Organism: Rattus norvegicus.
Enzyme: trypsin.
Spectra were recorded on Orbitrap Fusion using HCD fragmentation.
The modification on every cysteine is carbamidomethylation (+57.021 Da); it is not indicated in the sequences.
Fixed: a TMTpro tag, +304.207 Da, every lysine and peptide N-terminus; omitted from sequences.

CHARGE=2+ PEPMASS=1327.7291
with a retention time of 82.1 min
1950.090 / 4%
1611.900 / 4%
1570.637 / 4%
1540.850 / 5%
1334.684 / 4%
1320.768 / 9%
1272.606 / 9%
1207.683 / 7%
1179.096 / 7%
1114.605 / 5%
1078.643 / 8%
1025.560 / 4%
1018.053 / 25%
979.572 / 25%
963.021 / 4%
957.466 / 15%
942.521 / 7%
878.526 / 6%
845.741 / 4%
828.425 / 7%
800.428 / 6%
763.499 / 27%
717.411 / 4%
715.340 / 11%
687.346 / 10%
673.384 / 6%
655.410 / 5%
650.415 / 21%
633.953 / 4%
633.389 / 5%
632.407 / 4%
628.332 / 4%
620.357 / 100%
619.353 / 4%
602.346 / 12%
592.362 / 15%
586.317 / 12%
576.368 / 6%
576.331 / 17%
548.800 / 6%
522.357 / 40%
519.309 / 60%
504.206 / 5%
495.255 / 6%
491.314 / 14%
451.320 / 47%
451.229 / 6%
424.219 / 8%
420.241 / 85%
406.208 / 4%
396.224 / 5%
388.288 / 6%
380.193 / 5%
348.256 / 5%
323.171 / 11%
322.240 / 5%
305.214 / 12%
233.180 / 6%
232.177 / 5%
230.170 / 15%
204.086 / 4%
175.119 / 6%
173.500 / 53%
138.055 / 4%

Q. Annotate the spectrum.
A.
ion	m/z
y(1) +K	451.320
y(2) +A	522.357
y(3) +Q	650.415
y(4) +L	763.499
y(5) +D	878.526
y(6) +T	979.572
y(7) +V	1078.643
y(8) +E	1207.683
y(9) +I	1320.768
y(11) +GY	1540.850
y(12) +A	1611.900
y(16)++	1018.053
b(1) +D	420.241
b(2) +V	519.309
b(3) +T	620.357
b(4) +P	717.411
b(6) +PQ	942.521
b(8) +TA	1114.605
b(10) +GY	1334.684
y(3)-H2O	632.407
y(3)-NH3	633.389
b(3)-H2O	602.346
b(7)-H2O	1025.560
a(2)	491.314
a(3)	592.362
internal PPQ	323.171
internal TPPQ	424.219
internal PPQTA	495.255
whole tag	305.214

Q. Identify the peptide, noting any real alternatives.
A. DVTPPQTAGYIEVTDLQAK (99%)

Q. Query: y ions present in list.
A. y1, y2, y3, y4, y5, y6, y7, y8, y9, y11, y12 and y16.

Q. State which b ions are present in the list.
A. b1, b2, b3, b4, b6, b8 and b10.

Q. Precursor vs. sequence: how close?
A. Computed m/z 1327.7303, giving -0.9 ppm error.